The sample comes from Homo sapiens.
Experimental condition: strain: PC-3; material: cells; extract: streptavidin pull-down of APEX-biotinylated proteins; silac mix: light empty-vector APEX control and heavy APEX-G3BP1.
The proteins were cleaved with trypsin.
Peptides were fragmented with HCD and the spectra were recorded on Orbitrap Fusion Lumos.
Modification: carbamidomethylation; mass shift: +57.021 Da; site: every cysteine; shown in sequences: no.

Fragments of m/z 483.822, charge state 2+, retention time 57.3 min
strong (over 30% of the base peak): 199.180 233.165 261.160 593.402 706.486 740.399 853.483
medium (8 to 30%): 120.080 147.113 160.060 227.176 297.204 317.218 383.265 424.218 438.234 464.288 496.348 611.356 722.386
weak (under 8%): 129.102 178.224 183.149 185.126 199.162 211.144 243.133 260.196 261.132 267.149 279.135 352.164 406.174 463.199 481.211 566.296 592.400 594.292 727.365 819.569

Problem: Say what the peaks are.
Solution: {"185.13": "y1 +R[Label:13C(6)15N(4)]", "383.27": "y3 +VV", "496.35": "y4 +I", "593.40": "y5 +P", "297.20": "y5^2+", "706.49": "y6 +L", "819.57": "y7 +L", "261.16": "b2 +FL", "233.17": "a2", "183.15": "int. LP-CO", "199.18": "int. LL-CO", "211.14": "int. LP", "227.18": "int. LL", "120.08": "Imm-F"}

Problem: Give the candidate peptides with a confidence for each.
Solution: FLLPIVVR[Label:13C(6)15N(4)] - 99%

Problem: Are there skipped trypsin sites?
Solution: None.

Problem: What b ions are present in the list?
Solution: b2.

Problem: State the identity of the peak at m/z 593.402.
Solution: Ion: y5. m/z: 593.402. Corresponds to the last 5 residues (PIVVR), charge 1+.

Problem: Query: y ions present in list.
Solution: y1, y3, y4, y5, y6 and y7.